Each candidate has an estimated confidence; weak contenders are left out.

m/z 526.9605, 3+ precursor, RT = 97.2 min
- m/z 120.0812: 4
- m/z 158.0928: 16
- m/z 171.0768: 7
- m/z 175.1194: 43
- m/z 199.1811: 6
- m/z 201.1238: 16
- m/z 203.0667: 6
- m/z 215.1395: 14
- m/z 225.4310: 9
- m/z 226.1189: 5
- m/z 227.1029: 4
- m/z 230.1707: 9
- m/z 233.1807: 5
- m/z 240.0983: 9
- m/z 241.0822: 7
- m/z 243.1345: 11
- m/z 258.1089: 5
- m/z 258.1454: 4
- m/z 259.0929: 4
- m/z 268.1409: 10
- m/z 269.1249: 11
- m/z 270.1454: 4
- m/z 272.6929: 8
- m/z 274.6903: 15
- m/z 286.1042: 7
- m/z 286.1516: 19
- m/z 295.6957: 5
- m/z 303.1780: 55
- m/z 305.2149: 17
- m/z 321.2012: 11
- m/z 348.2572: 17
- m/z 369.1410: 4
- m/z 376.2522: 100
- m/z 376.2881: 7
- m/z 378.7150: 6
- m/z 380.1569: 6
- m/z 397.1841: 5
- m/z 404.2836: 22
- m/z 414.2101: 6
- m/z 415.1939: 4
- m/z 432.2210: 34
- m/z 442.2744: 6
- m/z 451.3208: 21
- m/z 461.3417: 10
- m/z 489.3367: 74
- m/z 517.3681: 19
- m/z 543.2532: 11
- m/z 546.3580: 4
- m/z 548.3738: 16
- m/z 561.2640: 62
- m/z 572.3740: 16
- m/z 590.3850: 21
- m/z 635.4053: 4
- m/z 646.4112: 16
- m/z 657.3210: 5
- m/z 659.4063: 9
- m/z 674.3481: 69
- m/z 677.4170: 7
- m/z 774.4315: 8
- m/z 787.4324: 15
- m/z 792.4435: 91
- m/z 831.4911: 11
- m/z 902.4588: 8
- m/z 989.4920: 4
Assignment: (+304.21)-ALTSDILEEQR
Assignment confidence: very strong
PTMs: a TMTpro tag on the N-terminus | Calculated mass: 1577.8585 Da | Precursor mass error: +0.7 ppm | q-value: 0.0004
Peak assignments:
mz,ion
175.1194,y1 +R
303.1780,y2 +Q
432.2210,y3 +E
561.2640,y4 +E
674.3481,y5 +L
787.4324,y6 +I
902.4588,y7 +D
989.4920,y8 +S
376.2522,b1 +(+304.21)-A
489.3367,b2 +L
590.3850,b3 +T
677.4170,b4 +S
792.4435,b5 +D
158.0928,y1-NH3
286.1516,y2-NH3
414.2101,y3-H2O
415.1939,y3-NH3
543.2532,y4-H2O
657.3210,y5-NH3
572.3740,b3-H2O
659.4063,b4-H2O
774.4315,b5-H2O
348.2572,a1
461.3417,a2
203.0667,internal SD
215.1395,internal LT
240.0983,internal EQ-H2O
241.0822,internal EE-H2O
243.1345,internal LE
258.1089,internal EQ
259.0929,internal EE
305.2149,cleaved tag

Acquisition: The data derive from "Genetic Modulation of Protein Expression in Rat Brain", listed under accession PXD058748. The sample comes from Rattus norvegicus. Sample details: material: whole brain. Proteolytic enzyme: trypsin. Data were collected with HCD fragmentation on Orbitrap Fusion.